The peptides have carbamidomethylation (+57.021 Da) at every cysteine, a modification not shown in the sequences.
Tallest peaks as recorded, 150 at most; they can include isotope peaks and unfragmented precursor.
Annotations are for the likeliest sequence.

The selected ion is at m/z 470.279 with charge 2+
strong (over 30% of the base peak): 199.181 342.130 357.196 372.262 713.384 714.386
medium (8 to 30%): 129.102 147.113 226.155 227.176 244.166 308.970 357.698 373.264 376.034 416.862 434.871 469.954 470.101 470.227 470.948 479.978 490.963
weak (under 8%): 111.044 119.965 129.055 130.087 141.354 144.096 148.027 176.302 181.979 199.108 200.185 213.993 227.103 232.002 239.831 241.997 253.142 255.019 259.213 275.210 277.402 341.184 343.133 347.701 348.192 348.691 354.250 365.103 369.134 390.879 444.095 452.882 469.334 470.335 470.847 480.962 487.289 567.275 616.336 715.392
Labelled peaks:
147.113: y1 +K
275.210: y2 +K
372.262: y3 +P
487.289: y4 +D
616.336: y5 +Q(deam)
713.384: y6 +P
357.196: y6 2+
227.176: b2 +LL
129.102: y1-H2O
130.087: y1-NH3
354.250: y3-H2O
348.192: y6-H2O 2+
199.181: a2
199.108: int. PQ(deam)-CO
226.155: int. PK
227.103: int. PQ(deam)
341.184: int. DPK
342.130: int. PQ(deam)D
470.227: int. Q(deam)DPK
567.275: int. PQ(deam)DPK
200.185: a2 13C
343.133: int. PQ(deam)D 13C
348.691: y6-H2O 2+ 13C
357.698: y6 2+ 13C
373.264: y3 13C
714.386: y6 13C
715.392: y6 13C2
Rank 1: LLPQ(deam)DPKK
Confidence: 99%
Other possibilities: none
PTMs: deamidation on Q4 | Chemical formula: C43H74N10O13 | Monoisotopic mass: 938.5437 Da | Share of listed intensity explained: 72% | Organism: Homo sapiens | Measured neutral mass: 938.543 Da | Order not shown by the fragments: none

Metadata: Sampled organism(s): Homo sapiens. Enzyme used for proteolysis: trypsin. Fragmentation mode: HCD.